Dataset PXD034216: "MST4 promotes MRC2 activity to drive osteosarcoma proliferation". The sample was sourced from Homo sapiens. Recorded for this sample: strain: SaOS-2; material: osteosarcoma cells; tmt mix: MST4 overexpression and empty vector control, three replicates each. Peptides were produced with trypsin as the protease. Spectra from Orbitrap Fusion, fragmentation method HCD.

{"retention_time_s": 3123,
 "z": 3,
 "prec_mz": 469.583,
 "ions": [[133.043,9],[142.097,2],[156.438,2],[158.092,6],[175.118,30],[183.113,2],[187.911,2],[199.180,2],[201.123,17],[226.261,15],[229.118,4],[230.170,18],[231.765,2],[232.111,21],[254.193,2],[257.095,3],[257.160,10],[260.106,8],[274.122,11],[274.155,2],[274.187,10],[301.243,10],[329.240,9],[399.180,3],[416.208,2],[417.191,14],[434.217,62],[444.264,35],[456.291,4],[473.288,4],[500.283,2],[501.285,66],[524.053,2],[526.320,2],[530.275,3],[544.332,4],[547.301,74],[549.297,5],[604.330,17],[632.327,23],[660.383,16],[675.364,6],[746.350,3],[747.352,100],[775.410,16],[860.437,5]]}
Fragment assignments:
| m/z | ion |
|---|---|
| 175.118 | y1+ |
| 274.187 | y2+ |
| 434.217 | y3+ |
| 547.301 | y4+ |
| 274.155 | y4++ |
| 660.383 | y5+ |
| 775.410 | y6+ |
| 329.240 | b1+ |
| 444.264 | b2+ |
| 501.285 | b3+ |
| 632.327 | b4+ |
| 747.352 | b5+ |
| 860.437 | b6+ |
| 158.092 | y1-NH3+ |
| 257.160 | y2-NH3+ |
| 416.208 | y3-H2O+ |
| 417.191 | y3-NH3+ |
| 530.275 | y4-NH3+ |
| 301.243 | a1+ |
| 473.288 | a3+ |
| 604.330 | a4+ |
| 201.123 | int. DI-CO |
| 229.118 | int. DI |
| 232.111 | int. C[Carbamidomethyl]V-CO |
| 260.106 | int. C[Carbamidomethyl]V |
| 274.122 | int. LC[Carbamidomethyl] |
| 133.043 | imm. C(cam) |
| 230.170 | tag ion |
Rank 1: [TMT6plex]-VDGMDILC[Carbamidomethyl]VR
Conf.: 99%
Calculated mass: 1405.7260 Da; Share of listed intensity explained: 90%; Bonds covered: 9 of 9; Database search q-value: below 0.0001; Order not fixed by the main ion series: none